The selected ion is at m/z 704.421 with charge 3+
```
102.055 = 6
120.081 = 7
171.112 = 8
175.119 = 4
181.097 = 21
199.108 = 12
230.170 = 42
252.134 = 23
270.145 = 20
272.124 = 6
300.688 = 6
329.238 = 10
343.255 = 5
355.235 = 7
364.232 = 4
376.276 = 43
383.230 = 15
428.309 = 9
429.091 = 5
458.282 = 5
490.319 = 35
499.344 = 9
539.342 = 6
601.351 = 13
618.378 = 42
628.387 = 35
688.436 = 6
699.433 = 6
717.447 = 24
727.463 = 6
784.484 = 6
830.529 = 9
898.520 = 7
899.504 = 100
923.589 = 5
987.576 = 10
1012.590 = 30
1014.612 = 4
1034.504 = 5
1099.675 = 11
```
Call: [TMT6plex]-VVAEVGDIPTALVQNK[TMT6plex] - 0.99
PTMs: a TMT 6/10/11-plex tag on the N-terminus and a TMT 6/10/11-plex tag on K16
Formula: C89[13C]8H165N21[15N]2O28
Protein match: Ras-related protein Rab-23 (Rab23, D3ZRM5)
Location: 107-122
Organism: Rattus norvegicus
Fragment assignments: 376.28: y1, 490.32: y2, 618.38: y3, 717.45: y4, 830.53: y5, 1099.68: y8, 329.24: b1, 428.31: b2, 499.34: b3, 628.39: b4, 727.46: b5, 784.48: b6, 899.50: b7, 1012.59: b8, 601.35: y3-NH3, 699.43: y4-H2O, 171.11: int VA, 181.10: int PT-H2O, 199.11: int PT, 252.13: int PTA-H2O, 270.15: int PTA, 272.12: int VGD, 383.23: int IPTA, 102.06: imm. E, 230.17: whole tag

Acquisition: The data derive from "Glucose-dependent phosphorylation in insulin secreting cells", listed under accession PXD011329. The biological source of the sample is Rattus norvegicus. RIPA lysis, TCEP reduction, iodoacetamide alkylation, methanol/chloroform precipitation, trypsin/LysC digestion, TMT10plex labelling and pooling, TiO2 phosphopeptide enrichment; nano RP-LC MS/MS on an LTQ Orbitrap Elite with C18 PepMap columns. The sample: strain: INS-1E; material: cell lysate; medium: Krebs-Ringer bicarbonate HEPES buffer; multiplexed conditions: high glucose 16.7 mM and low glucose 2.5 mM at 5, 30 and 60 min. Digestion was done with trypsin. Acquisition instrument: LTQ Orbitrap Elite.